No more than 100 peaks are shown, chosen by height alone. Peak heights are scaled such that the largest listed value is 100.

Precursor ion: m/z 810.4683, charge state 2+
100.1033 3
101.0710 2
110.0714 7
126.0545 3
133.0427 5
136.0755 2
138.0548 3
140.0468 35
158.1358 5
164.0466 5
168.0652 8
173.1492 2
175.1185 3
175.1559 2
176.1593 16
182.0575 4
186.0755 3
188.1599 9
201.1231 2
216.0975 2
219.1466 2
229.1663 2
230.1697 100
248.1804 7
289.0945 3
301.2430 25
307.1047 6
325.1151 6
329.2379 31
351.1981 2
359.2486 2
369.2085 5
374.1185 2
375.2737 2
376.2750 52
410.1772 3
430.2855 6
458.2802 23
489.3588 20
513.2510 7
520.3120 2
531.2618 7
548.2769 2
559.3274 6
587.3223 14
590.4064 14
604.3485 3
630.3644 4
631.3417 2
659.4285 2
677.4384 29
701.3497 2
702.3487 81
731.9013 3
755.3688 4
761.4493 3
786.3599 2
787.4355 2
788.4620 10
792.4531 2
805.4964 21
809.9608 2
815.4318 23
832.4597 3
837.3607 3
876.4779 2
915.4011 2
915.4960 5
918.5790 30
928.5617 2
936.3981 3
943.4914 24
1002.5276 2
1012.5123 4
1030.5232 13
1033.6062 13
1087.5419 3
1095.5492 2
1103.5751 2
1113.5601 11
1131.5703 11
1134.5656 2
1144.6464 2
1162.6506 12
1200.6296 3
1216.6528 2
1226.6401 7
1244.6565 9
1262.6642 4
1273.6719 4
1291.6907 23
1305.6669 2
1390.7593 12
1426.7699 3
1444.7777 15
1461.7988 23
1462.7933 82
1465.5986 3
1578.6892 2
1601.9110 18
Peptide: [TMT6plex]-VEEDIQSTLK[TMT6plex], probability 99%
Formula: C65[13C]8H124N14[15N]2O24
Precursor error: +2.3 ppm
Explained intensity: 62%
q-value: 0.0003
Protein: 26S proteasome regulatory subunit 7 (NEMVEDRAFT_v1g189255, A7SFJ3)
Precursor neutral mass: 1618.922 Da
Residues whose order the peaks leave open: none
Peak annotations:
immonium Q	101.0710
internal QS	216.0975
cleaved tag	230.1697
a1+	301.2430
b1+	329.2379
y1-NH3+	359.2486
internal EED	374.1185
y1+	376.2750
a2+	430.2855
b2+	458.2802
y2+	489.3588
a3+	559.3274
b3+	587.3223
y3+	590.4064
y4-H2O+	659.4285
y4+	677.4384
b4+	702.3487
a5+	787.4355
y5+	805.4964
b5+	815.4318
a6+	915.4960
y6+	918.5790
b6+	943.4914
a7+	1002.5276
b7-H2O+	1012.5123
b7+	1030.5232
y7+	1033.6062
a8+	1103.5751
b8-H2O+	1113.5601
b8+	1131.5703
y8-H2O+	1144.6464
y8+	1162.6506
a9+	1216.6528
b9-H2O+	1226.6401
b9+	1244.6565
y9-H2O+	1273.6719
y9+	1291.6907

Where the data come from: The sample originates from Nematostella vectensis. Conditions of this sample: material: decellularized mesoglea (extracellular matrix). Digestion protease: trypsin. Instrument = Q Exactive.